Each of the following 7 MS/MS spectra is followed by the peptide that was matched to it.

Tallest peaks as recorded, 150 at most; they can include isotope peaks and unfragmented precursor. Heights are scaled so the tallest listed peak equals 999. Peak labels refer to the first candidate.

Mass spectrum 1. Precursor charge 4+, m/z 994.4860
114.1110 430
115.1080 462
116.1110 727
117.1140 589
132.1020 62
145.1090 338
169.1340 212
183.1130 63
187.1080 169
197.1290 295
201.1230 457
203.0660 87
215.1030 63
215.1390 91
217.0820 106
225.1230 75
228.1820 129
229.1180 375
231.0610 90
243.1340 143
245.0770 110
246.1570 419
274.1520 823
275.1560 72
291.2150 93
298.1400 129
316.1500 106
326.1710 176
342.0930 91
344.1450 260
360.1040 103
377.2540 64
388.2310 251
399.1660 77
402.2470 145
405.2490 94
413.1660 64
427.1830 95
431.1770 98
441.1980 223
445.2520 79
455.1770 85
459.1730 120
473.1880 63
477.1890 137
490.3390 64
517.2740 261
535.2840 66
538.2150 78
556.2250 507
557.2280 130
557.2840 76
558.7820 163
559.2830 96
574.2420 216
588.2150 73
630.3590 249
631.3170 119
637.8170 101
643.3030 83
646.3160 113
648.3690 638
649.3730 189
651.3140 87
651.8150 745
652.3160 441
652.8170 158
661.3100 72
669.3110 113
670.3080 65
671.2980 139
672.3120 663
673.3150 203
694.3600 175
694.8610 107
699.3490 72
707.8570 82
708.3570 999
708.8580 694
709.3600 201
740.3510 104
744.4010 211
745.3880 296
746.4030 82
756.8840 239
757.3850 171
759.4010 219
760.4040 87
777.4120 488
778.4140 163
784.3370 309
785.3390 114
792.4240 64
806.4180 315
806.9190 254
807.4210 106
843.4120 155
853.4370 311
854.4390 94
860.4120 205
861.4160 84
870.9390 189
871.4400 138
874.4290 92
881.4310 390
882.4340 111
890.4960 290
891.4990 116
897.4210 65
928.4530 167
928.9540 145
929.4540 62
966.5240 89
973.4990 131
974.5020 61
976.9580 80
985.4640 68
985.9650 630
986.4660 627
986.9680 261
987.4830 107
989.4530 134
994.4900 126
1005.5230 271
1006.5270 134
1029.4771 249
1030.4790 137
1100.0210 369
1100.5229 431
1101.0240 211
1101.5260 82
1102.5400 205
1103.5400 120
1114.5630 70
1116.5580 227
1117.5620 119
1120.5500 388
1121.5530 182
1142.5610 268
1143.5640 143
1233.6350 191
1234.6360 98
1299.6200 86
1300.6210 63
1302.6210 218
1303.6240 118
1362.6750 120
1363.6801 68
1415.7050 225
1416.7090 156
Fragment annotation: 132.10 = y1+ +L | 648.37 = y4+ +K[iTRAQ4plex]DE | 777.41 = y5+ +E | 890.50 = y6+ +L | 1005.52 = y7+ +D | 1120.55 = y8+ +D | 1233.64 = y9+ +L | 1362.68 = y10+ +E | 274.15 = b1+ +[iTRAQ4plex]-E | 557.28 = b3+ +PW | 672.31 = b4+ +D | 1116.56 = b7+ +GK[iTRAQ4plex]D | 558.78 = b7++ | 1302.62 = b9+ +GE | 651.82 = b9++ | 1415.71 = b10+ +L | 708.36 = b10++ | 756.88 = b11++ +P | 806.42 = b12++ +V | 870.94 = b13++ +E | 928.45 = b14++ +D | 985.97 = b15++ +D | 1100.02 = b17++ +ID | 243.13 = y2-H2O+ | 630.36 = y4-H2O+ | 759.40 = y5-H2O+ | 1102.54 = y8-H2O+ | 643.30 = b9-NH3++ | 699.35 = b10-H2O++ | 976.96 = b15-H2O++ | 246.16 = a1+ | 994.49 = precursor++++ | 169.13 = internal-PV-CO | 183.11 = internal-LS-H2O | 187.11 = internal-DV-CO | 197.13 = internal-PV | 201.12 = internal-LS | 203.07 = internal-SD | 215.10 = internal-DV | 217.08 = internal-ED-CO | 229.12 = internal-VE | 231.06 = internal-DD | 245.08 = internal-ED | 298.14 = internal-DLS-H2O | 316.15 = internal-DLS | 326.17 = internal-PVE | 342.09 = internal-EDD-H2O | 344.15 = internal-VED | 360.10 = internal-EDD | 388.23 = internal-K[iTRAQ4plex]D | 399.17 = internal-PWD | 402.25 = internal-EK[iTRAQ4plex] | 431.18 = internal-DLSD | 441.20 = internal-PVED | 445.25 = internal-DGK[iTRAQ4plex] | 459.17 = internal-VEDD | 473.19 = internal-EDDI | 517.27 = internal-EK[iTRAQ4plex]D | 556.23 = internal-PVEDD | 646.32 = internal-EK[iTRAQ4plex]DE | 669.31 = internal-PVEDDI | 843.41 = internal-PWDGK[iTRAQ4plex]D | 145.11 = tag ion | 114.11 = tag reporter | 115.11 = tag reporter | 116.11 = tag reporter | 117.11 = tag reporter | 275.16 = b1+ iso1 | 557.23 = internal-PVEDD iso1 | 559.28 = b7++ iso1 | 649.37 = y4+ iso1 | 652.32 = b9++ iso1 | 652.82 = b9++ iso2 | 670.31 = internal-PVEDDI iso1 | 673.32 = b4+ iso1 | 708.86 = b10++ iso1 | 709.36 = b10++ iso2 | 757.39 = b11++ iso1 | 760.40 = y5-H2O+ iso1 | 778.41 = y5+ iso1 | 806.92 = b12++ iso1 | 807.42 = b12++ iso2 | 871.44 = b13++ iso1 | 891.50 = y6+ iso1 | 928.95 = b14++ iso1 | 929.45 = b14++ iso2 | 986.47 = b15++ iso1 | 986.97 = b15++ iso2 | 1006.53 = y7+ iso1 | 1100.52 = b17++ iso1 | 1101.02 = b17++ iso2 | 1101.53 = b17++ iso3 | 1103.54 = y8-H2O+ iso1 | 1117.56 = b7+ iso1 | 1121.55 = y8+ iso1 | 1234.64 = y9+ iso1 | 1303.62 = b9+ iso1 | 1363.68 = y10+ iso1 | 1416.71 = b10+ iso1
Possible peptides:
1. [iTRAQ4plex]-EPWDGK[iTRAQ4plex]DGELPVEDDIDLSDVELDDLEK[iTRAQ4plex]DEL (99%)
Modified residues: an iTRAQ 4-plex tag on the N-terminus, an iTRAQ 4-plex tag on K6 and an iTRAQ 4-plex tag on K28; Elemental formula: C164[13C]9H268N37[15N]3O66; Organism: Mus musculus

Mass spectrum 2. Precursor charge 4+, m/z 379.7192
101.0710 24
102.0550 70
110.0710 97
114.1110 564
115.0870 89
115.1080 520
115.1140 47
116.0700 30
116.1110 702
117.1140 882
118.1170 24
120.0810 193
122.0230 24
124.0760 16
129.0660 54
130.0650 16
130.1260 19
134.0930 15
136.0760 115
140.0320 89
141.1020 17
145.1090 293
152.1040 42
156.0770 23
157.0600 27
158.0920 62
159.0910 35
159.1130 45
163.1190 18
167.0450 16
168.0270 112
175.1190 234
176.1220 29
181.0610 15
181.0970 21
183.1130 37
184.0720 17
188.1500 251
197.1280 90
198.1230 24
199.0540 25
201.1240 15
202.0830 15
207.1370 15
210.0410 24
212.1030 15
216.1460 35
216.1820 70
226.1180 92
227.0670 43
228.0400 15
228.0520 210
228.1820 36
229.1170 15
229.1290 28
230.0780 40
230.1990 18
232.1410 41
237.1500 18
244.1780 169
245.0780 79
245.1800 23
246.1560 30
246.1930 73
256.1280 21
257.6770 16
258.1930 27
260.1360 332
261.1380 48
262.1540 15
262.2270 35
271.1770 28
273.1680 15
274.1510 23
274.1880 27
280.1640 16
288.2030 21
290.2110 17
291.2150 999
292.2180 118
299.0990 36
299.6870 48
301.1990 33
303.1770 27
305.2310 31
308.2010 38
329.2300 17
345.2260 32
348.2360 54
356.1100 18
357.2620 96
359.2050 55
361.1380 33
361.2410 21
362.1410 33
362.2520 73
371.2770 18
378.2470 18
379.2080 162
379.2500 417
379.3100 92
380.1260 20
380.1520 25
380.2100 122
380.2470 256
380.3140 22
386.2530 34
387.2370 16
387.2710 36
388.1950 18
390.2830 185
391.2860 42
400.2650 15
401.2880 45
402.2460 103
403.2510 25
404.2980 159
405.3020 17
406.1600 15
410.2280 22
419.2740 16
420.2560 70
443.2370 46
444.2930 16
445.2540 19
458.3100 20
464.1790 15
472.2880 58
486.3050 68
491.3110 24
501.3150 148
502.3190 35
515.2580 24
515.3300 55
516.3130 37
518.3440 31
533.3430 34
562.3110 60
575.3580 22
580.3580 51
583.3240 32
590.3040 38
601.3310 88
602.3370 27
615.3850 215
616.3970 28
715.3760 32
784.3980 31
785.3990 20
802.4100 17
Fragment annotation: 291.22 = y1+ +K[iTRAQ4plex] | 390.28 = y2+ +V | 518.34 = y3+ +Q | 308.20 = y4++ +P | 244.18 = b1+ +[iTRAQ4plex]-V | 357.26 = b2+ +L | 486.31 = b3+ +E | 601.33 = b4+ +D | 715.38 = b5+ +N | 802.41 = b6+ +S | 274.19 = y1-NH3+ | 501.32 = y3-NH3+ | 299.69 = y4-NH3++ | 583.32 = b4-H2O+ | 784.40 = b6-H2O+ | 216.18 = a1+ | 458.31 = a3+ | 101.07 = imm(Q) | 102.06 = imm(E) | 145.11 = tag ion | 114.11 = tag reporter | 115.11 = tag reporter | 115.11 = tag reporter | 116.11 = tag reporter | 117.11 = tag reporter | 118.12 = tag reporter iso1 | 245.18 = b1+ iso1 | 292.22 = y1+ iso1 | 391.29 = y2+ iso1 | 502.32 = y3-NH3+ iso1 | 602.34 = b4+ iso1 | 785.40 = b6-H2O+ iso1
Possible peptides:
1. [iTRAQ4plex]-VLEDNSVPQVK[iTRAQ4plex] (99%)
Modified residues: an iTRAQ 4-plex tag on the N-terminus and an iTRAQ 4-plex tag on K11; Elemental formula: C61[13C]6H114N16[15N]2O21; Organism: Mus musculus

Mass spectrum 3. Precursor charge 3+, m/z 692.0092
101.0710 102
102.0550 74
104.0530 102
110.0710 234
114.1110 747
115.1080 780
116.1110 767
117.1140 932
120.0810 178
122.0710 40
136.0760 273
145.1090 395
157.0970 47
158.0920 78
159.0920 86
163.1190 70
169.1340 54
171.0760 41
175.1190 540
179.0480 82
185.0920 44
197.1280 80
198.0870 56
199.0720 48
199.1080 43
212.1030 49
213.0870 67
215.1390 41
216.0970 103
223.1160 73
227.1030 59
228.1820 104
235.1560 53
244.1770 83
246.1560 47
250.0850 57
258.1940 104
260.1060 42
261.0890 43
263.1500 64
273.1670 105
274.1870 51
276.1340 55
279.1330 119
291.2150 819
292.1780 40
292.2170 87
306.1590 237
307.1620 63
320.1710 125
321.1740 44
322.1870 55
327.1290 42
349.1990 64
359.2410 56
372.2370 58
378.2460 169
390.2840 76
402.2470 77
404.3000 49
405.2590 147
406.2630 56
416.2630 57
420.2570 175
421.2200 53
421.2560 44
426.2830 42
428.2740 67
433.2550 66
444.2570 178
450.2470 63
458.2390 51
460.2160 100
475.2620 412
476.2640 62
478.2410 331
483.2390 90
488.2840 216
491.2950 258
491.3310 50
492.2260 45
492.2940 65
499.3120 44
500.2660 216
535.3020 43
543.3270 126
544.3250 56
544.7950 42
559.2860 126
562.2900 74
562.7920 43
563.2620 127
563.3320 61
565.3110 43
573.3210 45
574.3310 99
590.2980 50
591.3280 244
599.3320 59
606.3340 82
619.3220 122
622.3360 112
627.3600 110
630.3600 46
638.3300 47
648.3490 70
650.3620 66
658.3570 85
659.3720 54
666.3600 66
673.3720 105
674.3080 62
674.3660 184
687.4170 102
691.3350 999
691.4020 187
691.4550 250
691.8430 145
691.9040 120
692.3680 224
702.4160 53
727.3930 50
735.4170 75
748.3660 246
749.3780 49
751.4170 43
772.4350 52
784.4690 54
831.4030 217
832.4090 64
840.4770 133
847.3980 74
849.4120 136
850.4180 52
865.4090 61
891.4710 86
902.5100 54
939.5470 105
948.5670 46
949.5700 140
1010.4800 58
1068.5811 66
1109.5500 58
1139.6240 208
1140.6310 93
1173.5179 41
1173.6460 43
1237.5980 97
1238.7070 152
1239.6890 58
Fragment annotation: 291.22 = y1+ +K[iTRAQ4plex] | 420.26 = y2+ +E | 491.30 = y3+ +A | 622.34 = y4+ +M | 735.42 = y5+ +L | 258.19 = b1+ +[iTRAQ4plex]-L | 359.24 = b2+ +T | 488.28 = b3+ +E | 619.32 = b4+ +M | 748.37 = b5+ +E | 849.41 = b6+ +T | 274.19 = y1-NH3+ | 402.25 = y2-H2O+ | 831.40 = b6-H2O+ | 591.33 = a4+ | 101.07 = imm(Q) | 102.06 = imm(E) | 104.05 = imm(M) | 145.11 = tag ion | 114.11 = tag reporter | 115.11 = tag reporter | 116.11 = tag reporter | 117.11 = tag reporter | 292.22 = y1+ iso1 | 421.26 = y2+ iso1 | 492.29 = y3+ iso1 | 832.41 = b6-H2O+ iso1 | 850.42 = b6+ iso1
Possible peptides:
1. [iTRAQ4plex]-LTEMETM[Oxidation]QSQLMAEK[iTRAQ4plex] (99%)
Modified residues: an iTRAQ 4-plex tag on the N-terminus, oxidation on M7 and an iTRAQ 4-plex tag on K15; Elemental formula: C80[13C]6H148N20[15N]2O30S3; Organism: Mus musculus

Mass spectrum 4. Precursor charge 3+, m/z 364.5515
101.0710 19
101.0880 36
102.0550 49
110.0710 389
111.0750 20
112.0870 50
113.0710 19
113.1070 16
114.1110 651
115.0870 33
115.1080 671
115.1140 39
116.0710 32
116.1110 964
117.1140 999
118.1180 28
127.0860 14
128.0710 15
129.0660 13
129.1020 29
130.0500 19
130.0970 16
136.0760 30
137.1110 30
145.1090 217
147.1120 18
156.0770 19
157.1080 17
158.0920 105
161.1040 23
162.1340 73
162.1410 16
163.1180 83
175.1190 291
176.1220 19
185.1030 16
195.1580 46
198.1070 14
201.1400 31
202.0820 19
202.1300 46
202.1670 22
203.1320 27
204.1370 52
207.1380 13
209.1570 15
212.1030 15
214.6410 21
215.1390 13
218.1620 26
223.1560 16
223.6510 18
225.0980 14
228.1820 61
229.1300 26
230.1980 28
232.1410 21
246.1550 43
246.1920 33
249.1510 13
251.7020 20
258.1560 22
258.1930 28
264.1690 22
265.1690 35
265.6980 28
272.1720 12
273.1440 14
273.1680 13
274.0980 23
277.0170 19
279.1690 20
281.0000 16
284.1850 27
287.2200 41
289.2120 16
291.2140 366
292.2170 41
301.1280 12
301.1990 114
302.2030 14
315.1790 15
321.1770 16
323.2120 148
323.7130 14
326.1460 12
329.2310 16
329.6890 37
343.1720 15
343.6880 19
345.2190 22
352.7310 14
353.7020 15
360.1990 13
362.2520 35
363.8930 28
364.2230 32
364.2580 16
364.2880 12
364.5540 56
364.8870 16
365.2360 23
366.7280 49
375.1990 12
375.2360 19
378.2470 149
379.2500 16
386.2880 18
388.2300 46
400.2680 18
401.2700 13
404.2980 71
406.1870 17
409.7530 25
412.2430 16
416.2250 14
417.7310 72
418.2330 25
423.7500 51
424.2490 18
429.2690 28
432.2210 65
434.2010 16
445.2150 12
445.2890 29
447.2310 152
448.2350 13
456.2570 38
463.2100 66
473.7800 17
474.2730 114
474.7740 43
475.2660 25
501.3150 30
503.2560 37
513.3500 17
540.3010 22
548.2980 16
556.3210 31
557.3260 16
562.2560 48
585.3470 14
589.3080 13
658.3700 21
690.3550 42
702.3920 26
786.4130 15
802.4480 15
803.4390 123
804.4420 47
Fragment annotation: 175.12 = y1+ +R | 246.16 = y2+ +A | 360.20 = y3+ +N | 447.23 = y4+ +S | 562.26 = y5+ +D | 417.73 = y6++ +K[iTRAQ4plex] | 258.19 = b1+ +[iTRAQ4plex]-L | 265.70 = b2++ +K[iTRAQ4plex] | 323.21 = b3++ +D | 366.73 = b4++ +S | 423.75 = b5++ +N | 157.11 = y1-H2O+ | 158.09 = y1-NH3+ | 229.13 = y2-NH3+ | 343.17 = y3-NH3+ | 230.20 = a1+ | 364.55 = precursor+++ | 475.27 = internal-K[iTRAQ4plex]DS | 589.31 = internal-K[iTRAQ4plex]DSN | 112.09 = imm(R-NH3) | 145.11 = tag ion | 114.11 = tag reporter | 115.11 = tag reporter | 115.11 = tag reporter | 116.11 = tag reporter | 117.11 = tag reporter | 118.12 = tag reporter iso1 | 176.12 = y1+ iso1 | 323.71 = b3++ iso1 | 364.89 = precursor+++ iso1 | 418.23 = y6++ iso1 | 424.25 = b5++ iso1 | 448.24 = y4+ iso1
Possible peptides:
1. [iTRAQ4plex]-LK[iTRAQ4plex]DSNAR (99%)
Modified residues: an iTRAQ 4-plex tag on the N-terminus and an iTRAQ 4-plex tag on K2; Elemental formula: C40[13C]6H82N14[15N]2O14

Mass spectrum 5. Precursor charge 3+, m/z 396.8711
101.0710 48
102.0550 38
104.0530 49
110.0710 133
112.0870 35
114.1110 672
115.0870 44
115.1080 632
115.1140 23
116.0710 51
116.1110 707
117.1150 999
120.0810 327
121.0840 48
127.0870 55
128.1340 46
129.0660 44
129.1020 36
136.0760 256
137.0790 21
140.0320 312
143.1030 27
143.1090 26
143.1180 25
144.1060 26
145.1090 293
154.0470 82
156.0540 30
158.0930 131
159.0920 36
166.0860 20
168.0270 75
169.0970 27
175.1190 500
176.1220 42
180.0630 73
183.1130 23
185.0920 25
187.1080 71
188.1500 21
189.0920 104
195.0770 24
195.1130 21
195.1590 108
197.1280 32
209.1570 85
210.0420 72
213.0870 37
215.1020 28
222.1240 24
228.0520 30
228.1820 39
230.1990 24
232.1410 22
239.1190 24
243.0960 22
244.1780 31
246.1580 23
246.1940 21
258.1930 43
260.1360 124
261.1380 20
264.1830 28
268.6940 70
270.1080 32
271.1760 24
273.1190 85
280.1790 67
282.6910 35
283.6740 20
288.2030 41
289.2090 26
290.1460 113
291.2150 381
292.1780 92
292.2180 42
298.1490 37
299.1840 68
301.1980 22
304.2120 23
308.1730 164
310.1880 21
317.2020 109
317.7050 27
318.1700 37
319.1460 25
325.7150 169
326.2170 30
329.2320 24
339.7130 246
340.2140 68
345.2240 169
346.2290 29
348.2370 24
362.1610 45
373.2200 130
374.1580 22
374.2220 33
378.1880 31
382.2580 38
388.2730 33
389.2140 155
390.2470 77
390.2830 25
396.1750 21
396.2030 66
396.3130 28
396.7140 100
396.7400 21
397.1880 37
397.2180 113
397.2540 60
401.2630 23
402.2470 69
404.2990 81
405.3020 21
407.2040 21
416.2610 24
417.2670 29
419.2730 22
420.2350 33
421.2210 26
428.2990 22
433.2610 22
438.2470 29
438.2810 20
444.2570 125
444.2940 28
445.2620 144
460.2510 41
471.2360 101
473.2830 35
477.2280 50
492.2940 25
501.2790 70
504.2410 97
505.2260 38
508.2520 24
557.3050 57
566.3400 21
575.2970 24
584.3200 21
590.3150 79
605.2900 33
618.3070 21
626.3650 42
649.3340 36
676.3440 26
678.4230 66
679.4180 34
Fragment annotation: 175.12 = y1+ +R | 290.15 = y2+ +D | 389.21 = y3+ +V | 195.11 = y3++ | 504.24 = y4+ +D | 605.29 = y5+ +T | 308.17 = b1+ +[iTRAQ4plex]-Y | 471.24 = b2+ +Y | 584.32 = b3+ +L | 158.09 = y1-NH3+ | 273.12 = y2-NH3+ | 280.18 = a1+ | 112.09 = imm(R-NH3) | 136.08 = imm(Y) | 145.11 = tag ion | 114.11 = tag reporter | 115.11 = tag reporter | 115.11 = tag reporter | 116.11 = tag reporter | 117.12 = tag reporter | 137.08 = imm(Y) iso1 | 176.12 = y1+ iso1
Possible peptides:
1. [iTRAQ4plex]-YYLTDVDR (99%)
Modified residues: an iTRAQ 4-plex tag on the N-terminus; Elemental formula: C51[13C]3H81N12[15N]O17; Organism: Mus musculus

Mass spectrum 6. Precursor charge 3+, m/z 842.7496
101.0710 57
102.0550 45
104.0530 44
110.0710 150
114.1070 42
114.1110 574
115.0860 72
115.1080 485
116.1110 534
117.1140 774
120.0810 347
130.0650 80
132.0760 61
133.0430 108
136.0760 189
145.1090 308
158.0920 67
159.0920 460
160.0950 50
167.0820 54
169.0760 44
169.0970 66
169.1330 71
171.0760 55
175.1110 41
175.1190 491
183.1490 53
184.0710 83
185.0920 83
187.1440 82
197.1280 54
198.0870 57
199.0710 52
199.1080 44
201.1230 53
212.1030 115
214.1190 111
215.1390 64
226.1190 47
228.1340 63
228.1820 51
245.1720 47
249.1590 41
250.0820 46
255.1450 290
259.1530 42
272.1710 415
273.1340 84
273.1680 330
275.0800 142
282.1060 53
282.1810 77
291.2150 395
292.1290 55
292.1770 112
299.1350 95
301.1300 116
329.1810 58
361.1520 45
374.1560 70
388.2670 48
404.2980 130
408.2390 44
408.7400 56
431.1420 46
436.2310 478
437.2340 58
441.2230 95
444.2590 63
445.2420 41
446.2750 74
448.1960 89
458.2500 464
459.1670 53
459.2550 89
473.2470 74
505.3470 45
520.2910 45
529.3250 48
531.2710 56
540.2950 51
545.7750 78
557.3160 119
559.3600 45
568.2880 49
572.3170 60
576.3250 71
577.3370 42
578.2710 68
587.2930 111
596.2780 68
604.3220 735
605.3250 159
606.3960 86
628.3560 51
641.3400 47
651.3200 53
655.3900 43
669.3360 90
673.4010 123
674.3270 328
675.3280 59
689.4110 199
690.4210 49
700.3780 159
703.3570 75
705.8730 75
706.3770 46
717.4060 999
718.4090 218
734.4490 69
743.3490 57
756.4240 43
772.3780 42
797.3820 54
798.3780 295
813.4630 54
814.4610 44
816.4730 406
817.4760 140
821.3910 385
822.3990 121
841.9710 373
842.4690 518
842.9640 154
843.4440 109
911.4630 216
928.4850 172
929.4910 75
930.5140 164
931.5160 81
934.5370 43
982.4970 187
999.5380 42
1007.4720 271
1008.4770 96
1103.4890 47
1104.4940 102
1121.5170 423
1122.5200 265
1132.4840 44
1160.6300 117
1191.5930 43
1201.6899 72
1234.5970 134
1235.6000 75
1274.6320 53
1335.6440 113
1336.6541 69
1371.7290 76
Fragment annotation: 175.12 = y1+ +R | 272.17 = y2+ +P | 458.25 = y3+ +W | 587.29 = y4+ +E | 674.33 = y5+ +S | 821.39 = y6+ +F | 1007.47 = y7+ +W | 1121.52 = y8+ +N | 1234.60 = y9+ +I | 1335.64 = y10+ +T | 273.17 = b1+ +[iTRAQ4plex]-Q | 436.23 = b2+ +Y | 604.32 = b4+ +PA | 717.41 = b5+ +L | 816.47 = b6+ +V | 930.51 = b7+ +N | 1191.59 = b9+ +C[Carbamidomethyl]T | 158.09 = y1-NH3+ | 255.15 = y2-NH3+ | 441.22 = y3-NH3+ | 1104.49 = y8-NH3+ | 700.38 = b5-NH3+ | 1274.63 = b10-H2O+ | 245.17 = a1+ | 408.24 = a2+ | 576.33 = a4+ | 689.41 = a5+ | 169.10 = internal-PA | 187.14 = internal-TI-CO | 197.13 = internal-TI-H2O | 214.12 = internal-VN | 215.14 = internal-TI | 228.13 = internal-IN | 273.13 = internal-NW-CO | 275.08 = internal-NC[Carbamidomethyl] | 282.18 = internal-PAL | 301.13 = internal-NW | 329.18 = internal-TIN | 445.24 = internal-YPAL | 448.20 = internal-NWF | 101.07 = imm(Q) | 102.06 = imm(E) | 120.08 = imm(F) | 133.04 = imm(C(cam)) | 136.08 = imm(Y) | 159.09 = imm(W) | 145.11 = tag ion | 114.11 = tag reporter | 114.11 = tag reporter | 115.11 = tag reporter | 116.11 = tag reporter | 117.11 = tag reporter | 160.10 = imm(W) iso1 | 437.23 = b2+ iso1 | 459.26 = y3+ iso1 | 605.33 = b4+ iso1 | 675.33 = y5+ iso1 | 718.41 = b5+ iso1 | 817.48 = b6+ iso1 | 822.40 = y6+ iso1 | 931.52 = b7+ iso1 | 1008.48 = y7+ iso1 | 1122.52 = y8+ iso1 | 1235.60 = y9+ iso1 | 1336.65 = y10+ iso1
Possible peptides:
1. [iTRAQ4plex]-QYPALVNC[Carbamidomethyl]TTINWFSEWPR (99%)
Modified residues: an iTRAQ 4-plex tag on the N-terminus and carbamidomethylation on C8; Elemental formula: C114[13C]3H168N29[15N]O31S; Organism: Mus musculus

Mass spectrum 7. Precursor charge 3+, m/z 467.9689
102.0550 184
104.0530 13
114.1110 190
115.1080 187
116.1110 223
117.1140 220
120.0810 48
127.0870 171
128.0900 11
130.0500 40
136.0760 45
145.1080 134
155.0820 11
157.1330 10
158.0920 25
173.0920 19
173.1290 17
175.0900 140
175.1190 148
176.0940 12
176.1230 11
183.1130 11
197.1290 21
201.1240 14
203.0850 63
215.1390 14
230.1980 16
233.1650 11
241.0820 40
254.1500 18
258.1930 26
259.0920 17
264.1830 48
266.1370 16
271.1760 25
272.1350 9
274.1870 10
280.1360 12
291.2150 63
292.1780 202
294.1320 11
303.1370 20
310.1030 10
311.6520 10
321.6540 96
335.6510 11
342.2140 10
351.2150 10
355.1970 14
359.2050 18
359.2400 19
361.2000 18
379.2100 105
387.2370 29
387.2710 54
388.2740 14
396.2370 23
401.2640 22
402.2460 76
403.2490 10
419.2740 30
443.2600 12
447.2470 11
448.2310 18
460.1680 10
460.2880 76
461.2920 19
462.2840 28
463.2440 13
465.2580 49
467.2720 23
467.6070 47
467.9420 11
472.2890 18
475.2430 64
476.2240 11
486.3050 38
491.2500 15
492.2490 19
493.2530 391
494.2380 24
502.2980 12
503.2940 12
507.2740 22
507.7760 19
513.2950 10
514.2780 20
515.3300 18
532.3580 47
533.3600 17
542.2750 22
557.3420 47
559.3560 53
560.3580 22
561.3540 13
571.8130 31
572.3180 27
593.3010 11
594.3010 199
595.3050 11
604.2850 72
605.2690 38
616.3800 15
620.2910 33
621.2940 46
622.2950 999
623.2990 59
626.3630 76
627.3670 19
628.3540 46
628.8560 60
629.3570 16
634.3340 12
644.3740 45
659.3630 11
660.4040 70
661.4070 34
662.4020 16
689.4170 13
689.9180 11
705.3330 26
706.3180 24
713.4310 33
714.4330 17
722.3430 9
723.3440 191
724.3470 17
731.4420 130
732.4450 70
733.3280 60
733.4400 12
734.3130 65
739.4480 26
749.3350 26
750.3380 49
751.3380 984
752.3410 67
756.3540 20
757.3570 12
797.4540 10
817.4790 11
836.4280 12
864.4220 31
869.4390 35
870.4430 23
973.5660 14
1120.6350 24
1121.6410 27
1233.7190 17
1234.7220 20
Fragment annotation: 291.22 = y1+ +K[iTRAQ4plex] | 419.27 = y2+ +Q | 532.36 = y3+ +L | 258.19 = b1+ +[iTRAQ4plex]-L | 387.24 = b2+ +E | 486.31 = b3+ +V | 557.34 = b4+ +A | 644.37 = b5+ +S | 274.19 = y1-NH3+ | 401.26 = y2-H2O+ | 402.25 = y2-NH3+ | 515.33 = y3-NH3+ | 626.36 = b5-H2O+ | 739.45 = b6-H2O+ | 230.20 = a1+ | 359.24 = a2+ | 616.38 = a5+ | 102.06 = imm(E) | 145.11 = tag ion | 114.11 = tag reporter | 115.11 = tag reporter | 116.11 = tag reporter | 117.11 = tag reporter | 403.25 = y2-NH3+ iso1 | 533.36 = y3+ iso1 | 627.37 = b5-H2O+ iso1
Possible peptides:
1. [iTRAQ4plex]-LEVASLLLQK[iTRAQ4plex] (90%)
Modified residues: an iTRAQ 4-plex tag on the N-terminus and an iTRAQ 4-plex tag on K10; Elemental formula: C59[13C]6H116N14[15N]2O17; Organism: Mus musculus

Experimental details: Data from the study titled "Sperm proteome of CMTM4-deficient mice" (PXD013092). In terms of species, the sample is from Mus musculus. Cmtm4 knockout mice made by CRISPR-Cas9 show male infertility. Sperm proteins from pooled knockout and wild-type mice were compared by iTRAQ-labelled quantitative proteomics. Recorded for this sample: material: sperm; itraq mix: Cmtm4 knockout and wild type. The digesting enzyme was trypsin. Instrument | Q Exactive.